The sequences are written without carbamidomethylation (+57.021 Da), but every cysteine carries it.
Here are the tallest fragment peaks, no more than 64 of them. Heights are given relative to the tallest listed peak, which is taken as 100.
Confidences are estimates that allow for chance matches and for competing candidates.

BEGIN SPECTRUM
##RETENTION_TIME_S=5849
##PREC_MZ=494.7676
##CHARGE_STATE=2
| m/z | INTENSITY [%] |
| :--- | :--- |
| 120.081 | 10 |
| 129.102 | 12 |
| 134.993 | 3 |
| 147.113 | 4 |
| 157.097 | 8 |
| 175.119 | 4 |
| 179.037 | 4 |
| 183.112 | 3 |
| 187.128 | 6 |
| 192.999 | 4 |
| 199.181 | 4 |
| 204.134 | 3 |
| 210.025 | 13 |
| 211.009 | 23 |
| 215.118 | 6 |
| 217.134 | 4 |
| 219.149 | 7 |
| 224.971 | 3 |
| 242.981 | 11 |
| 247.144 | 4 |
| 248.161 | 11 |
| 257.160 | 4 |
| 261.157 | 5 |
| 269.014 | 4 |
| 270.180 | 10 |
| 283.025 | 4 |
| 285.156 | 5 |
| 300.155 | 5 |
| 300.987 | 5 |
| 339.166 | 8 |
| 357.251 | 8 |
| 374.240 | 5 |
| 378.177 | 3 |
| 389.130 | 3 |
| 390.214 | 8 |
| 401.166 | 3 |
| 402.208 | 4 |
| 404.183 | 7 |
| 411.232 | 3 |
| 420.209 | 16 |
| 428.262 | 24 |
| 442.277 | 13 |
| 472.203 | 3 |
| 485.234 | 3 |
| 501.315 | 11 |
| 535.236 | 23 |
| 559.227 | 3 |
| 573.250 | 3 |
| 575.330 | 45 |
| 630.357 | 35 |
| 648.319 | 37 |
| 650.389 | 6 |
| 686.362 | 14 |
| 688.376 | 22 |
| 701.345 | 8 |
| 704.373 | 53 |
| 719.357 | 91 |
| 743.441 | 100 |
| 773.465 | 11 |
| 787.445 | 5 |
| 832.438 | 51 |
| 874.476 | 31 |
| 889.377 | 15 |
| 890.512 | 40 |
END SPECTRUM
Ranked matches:
#1 [Carbamyl]-IIALDGDTK: 85%
#2 something else: 15%
PTMs: carbamylation on the N-terminus
Chemical formula: C42H73N11O16
Theoretical neutral mass: 987.5237 Da
Precursor mass error: -3.1 ppm
Bond coverage: 7 of 8
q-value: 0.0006
Protein match: Transketolase (TKT, P29401)
Taxon: Homo sapiens
Observed mass: 987.521 Da
Residues whose order the peaks leave open: G6-D7
Ions assigned:
mz,ion
147.113,y_1
248.161,y_2
420.209,y_4
535.236,y_5
648.319,y_6
719.357,y_7
832.438,y_8
157.097,b_1
270.180,b_2
701.345,y_7-H2O
129.102,a_1
300.155,int. ALD
389.130,int. DGDT
401.166,int. LDGD

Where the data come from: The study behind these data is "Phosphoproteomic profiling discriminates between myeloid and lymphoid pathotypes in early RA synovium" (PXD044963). Sampled organism(s): Homo sapiens. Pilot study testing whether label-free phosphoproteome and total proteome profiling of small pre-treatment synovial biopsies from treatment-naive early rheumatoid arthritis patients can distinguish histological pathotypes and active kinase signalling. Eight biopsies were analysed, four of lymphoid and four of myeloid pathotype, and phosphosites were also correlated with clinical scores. Recorded for this sample: material: synovial tissue biopsy; clinical group: rheumatoid arthritis, lymphoid pathotype; treatment: none (treatment-naive); extract: total proteome. The digest was prepared with trypsin. Run on Q Exactive.